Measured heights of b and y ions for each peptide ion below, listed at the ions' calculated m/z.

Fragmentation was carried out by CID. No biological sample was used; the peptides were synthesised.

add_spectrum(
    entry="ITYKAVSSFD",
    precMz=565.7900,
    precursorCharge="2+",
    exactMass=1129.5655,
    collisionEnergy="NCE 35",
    mz_array=[215.14, 281.11, 368.15, 378.20, 425.74, 455.18, 458.72, 499.27, 506.30, 509.25, 554.25, 577.33, 625.28, 676.40, 753.38, 763.43, 850.47, 916.44, 997.54, 1017.49],
    intensity_array=[0.170, 0.320, 0.090, 0.010, 0.020, 0.580, 0.040, 0.210, 0.070, 0.020, 0.070, 0.070, 0.070, 1.000, 0.080, 0.210, 0.320, 0.560, 0.130, 0.080],
    ann=["b2", "y2", "y3", "b3", "b8^2", "y4", "y8^2", "b9^2", "b4", "y9^2", "y5", "b5", "y6", "b6", "y7", "b7", "b8", "y8", "b9", "y9"]
)

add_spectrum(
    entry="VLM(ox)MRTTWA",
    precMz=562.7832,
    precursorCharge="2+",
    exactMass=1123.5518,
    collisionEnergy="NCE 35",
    mz_array=[213.16, 276.13, 324.17, 360.20, 374.70, 377.18, 383.19, 425.22, 456.71, 478.23, 491.24, 513.25, 518.26, 634.33, 647.34, 748.38, 765.37, 849.43, 912.41, 1025.49, 1035.51],
    intensity_array=[0.140, 0.230, 0.040, 0.120, 0.030, 0.060, 0.030, 0.050, 0.530, 0.080, 0.150, 0.230, 1.000, 0.080, 0.060, 0.110, 0.020, 0.500, 0.450, 0.010, 0.020],
    ann=["b2", "y2", "b5^2", "b3", "b6^2", "y3", "y6^2", "b7^2", "y7^2", "y4", "b4", "y8^2", "b8^2", "y5", "b5", "b6", "y6", "b7", "y7", "y8", "b8"]
)

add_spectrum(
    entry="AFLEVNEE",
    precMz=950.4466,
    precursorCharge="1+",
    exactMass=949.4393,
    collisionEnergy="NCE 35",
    mz_array=[332.20, 391.15, 461.24, 490.21, 560.31, 619.26, 674.35, 732.34, 803.39, 879.41],
    intensity_array=[0.010, 0.010, 0.070, 0.070, 0.190, 0.080, 0.140, 0.150, 1.000, 0.020],
    ann=["b3", "y3", "b4", "y4", "b5", "y5", "b6", "y6", "b7", "y7"]
)

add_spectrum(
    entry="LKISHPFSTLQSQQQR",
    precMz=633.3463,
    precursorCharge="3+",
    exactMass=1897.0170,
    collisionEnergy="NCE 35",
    mz_array=[242.19, 303.18, 323.67, 338.71, 355.27, 387.70, 412.24, 431.24, 442.30, 444.24, 455.76, 494.76, 506.28, 538.28, 559.29, 562.83, 579.36, 611.81, 626.86, 646.33, 660.34, 670.37, 676.41, 728.87, 734.40, 772.38, 774.39, 798.43, 823.48, 828.93, 862.46, 887.47, 892.97, 910.51, 988.52, 1011.56, 1075.55, 1124.65, 1252.70, 1319.67],
    intensity_array=[0.070, 0.080, 0.050, 0.010, 0.030, 0.040, 0.100, 0.220, 0.030, 0.100, 0.030, 0.040, 0.140, 0.030, 0.210, 0.520, 0.420, 0.100, 0.310, 0.760, 0.590, 0.210, 0.020, 0.050, 0.250, 0.110, 0.700, 0.180, 0.050, 1.000, 0.190, 0.080, 0.030, 0.030, 0.040, 0.090, 0.060, 0.090, 0.030, 0.020],
    ann=["b2", "y2", "y5^2", "b6^2", "b3", "y6^2", "b7^2", "y3", "b4", "y7^2", "b8^2", "y8^2", "b9^2", "y9^2", "y4", "b10^2", "b5", "y10^2", "b11^2", "y5", "y11^2", "b12^2", "b6", "y12^2", "b13^2", "y13^2", "y6", "b14^2", "b7", "y14^2", "b15^2", "y7", "y15^2", "b8", "y8", "b9", "y9", "b10", "b11", "y11"]
)

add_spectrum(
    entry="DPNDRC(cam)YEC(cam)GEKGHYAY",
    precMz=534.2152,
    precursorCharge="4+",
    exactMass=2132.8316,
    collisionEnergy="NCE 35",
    mz_array=[182.08, 213.09, 253.12, 299.63, 327.13, 362.16, 369.68, 379.65, 405.17, 416.18, 434.20, 459.52, 461.18, 462.71, 508.87, 512.87, 542.73, 553.24, 564.90, 573.56, 598.26, 603.24, 605.72, 607.25, 610.26, 627.91, 634.23, 651.59, 673.61, 688.78, 698.75, 738.36, 758.29, 768.80, 859.84, 904.36, 921.35],
    intensity_array=[0.435, 0.130, 0.217, 0.087, 0.130, 0.087, 0.043, 0.087, 0.087, 0.174, 0.174, 0.130, 0.174, 0.522, 0.217, 0.261, 0.304, 0.087, 0.391, 0.739, 0.696, 0.696, 0.130, 0.391, 0.435, 1.000, 0.217, 0.826, 0.217, 0.348, 0.087, 0.261, 0.043, 0.174, 0.348, 0.087, 0.087],
    ann=["y1", "b2", "y2", "b5^2", "b3", "y9^3", "y6^2", "b6^2", "y10^3", "y3", "y7^2", "y11^3", "b7^2", "y8^2", "b12^3", "y12^3", "y9^2", "y4", "y13^3", "b14^3", "b5", "y14^3", "b9^2", "y10^2", "y5", "b15^3", "b10^2", "b16^3", "y16^3", "y11^2", "b11^2", "y6", "b6", "y12^2", "b14^2", "y14^2", "b7"]
)

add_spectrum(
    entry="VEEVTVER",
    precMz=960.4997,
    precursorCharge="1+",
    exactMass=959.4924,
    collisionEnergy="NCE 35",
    mz_array=[304.16, 358.16, 403.23, 457.23, 504.28, 558.28, 603.35, 657.35, 732.39, 786.39],
    intensity_array=[0.010, 0.090, 0.010, 0.050, 0.050, 0.050, 0.690, 0.020, 1.000, 0.010],
    ann=["y2", "b3", "y3", "b4", "y4", "b5", "y5", "b6", "y6", "b7"]
)

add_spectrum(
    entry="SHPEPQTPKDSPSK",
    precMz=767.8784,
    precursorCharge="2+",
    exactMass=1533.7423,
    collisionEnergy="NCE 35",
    mz_array=[225.10, 331.20, 418.23, 451.19, 533.26, 542.79, 655.83, 676.30, 694.83, 724.36, 758.40, 777.35, 859.45, 1002.50, 1084.56, 1117.53, 1204.56, 1213.61, 1310.66],
    intensity_array=[0.070, 0.020, 0.090, 0.110, 0.020, 0.330, 1.000, 0.020, 0.010, 0.040, 0.200, 0.010, 0.020, 0.010, 0.300, 0.120, 0.020, 0.030, 0.570],
    ann=["b2", "y3", "y4", "b4", "y5", "y10^2", "y12^2", "b6", "b13^2", "y13^2", "y7", "b7", "y8", "b9", "y10", "b10", "b11", "y11", "y12"]
)

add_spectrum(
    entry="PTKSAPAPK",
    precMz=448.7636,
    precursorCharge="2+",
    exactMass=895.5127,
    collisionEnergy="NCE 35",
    mz_array=[147.11, 199.11, 244.17, 291.67, 315.20, 327.20, 349.71, 375.71, 400.24, 412.26, 414.23, 483.29, 485.27, 570.32, 582.32, 653.36, 698.42, 750.41, 799.47],
    intensity_array=[0.047, 0.234, 0.391, 0.016, 0.047, 0.266, 0.359, 0.078, 0.375, 0.281, 0.125, 0.203, 0.125, 1.000, 0.031, 0.391, 0.734, 0.031, 0.234],
    ann=["y1", "b2", "y2", "b6^2", "y3", "b3", "y7^2", "b8^2", "y8^2", "y4", "b4", "y5", "b5", "y6", "b6", "b7", "y7", "b8", "y8"]
)